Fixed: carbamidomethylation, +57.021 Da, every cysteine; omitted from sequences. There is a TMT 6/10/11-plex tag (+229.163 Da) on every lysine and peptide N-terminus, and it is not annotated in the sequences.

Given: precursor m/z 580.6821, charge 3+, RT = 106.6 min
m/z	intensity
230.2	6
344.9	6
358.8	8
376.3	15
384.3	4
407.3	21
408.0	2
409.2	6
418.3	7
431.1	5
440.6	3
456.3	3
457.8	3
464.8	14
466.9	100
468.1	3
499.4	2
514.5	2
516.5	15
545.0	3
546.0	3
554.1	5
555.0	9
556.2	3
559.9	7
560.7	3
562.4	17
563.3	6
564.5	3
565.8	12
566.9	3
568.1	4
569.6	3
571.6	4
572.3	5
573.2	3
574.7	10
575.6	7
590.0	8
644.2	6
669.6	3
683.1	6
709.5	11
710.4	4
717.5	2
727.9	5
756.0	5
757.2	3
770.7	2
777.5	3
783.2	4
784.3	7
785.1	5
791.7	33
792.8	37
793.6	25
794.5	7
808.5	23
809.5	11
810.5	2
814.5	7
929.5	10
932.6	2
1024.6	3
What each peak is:
mz,ion
376.3,y1
562.4,y2
709.5,y3
808.5,y4
1024.6,y6
932.6,b4
466.9,b4²⁺
516.5,b5²⁺
590.0,b6²⁺
683.1,b7²⁺
574.7,parent-H2O³⁺
563.3,y2 M+1
710.4,y3 M+1
809.5,y4 M+1
Suggested sequence: KETDVFWK (almost certain)
Chemical formula: C74[13C]12H133N14[15N]3O20
Error: +1.0 ppm
Matched intensity: 41%
Bond coverage: 5 of 7
Protein: Replication factor C subunit 1 (RFC1, P35251)
Residues: 544-551
Stretches of unproven order: K1-E2, T3-D4

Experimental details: Sample origin: Homo sapiens. Protein cleavage by trypsin. Mass spectrometer: Orbitrap Fusion. Fragmentation method: CID. The fragment scans are low resolution (about ±0.5 m/z).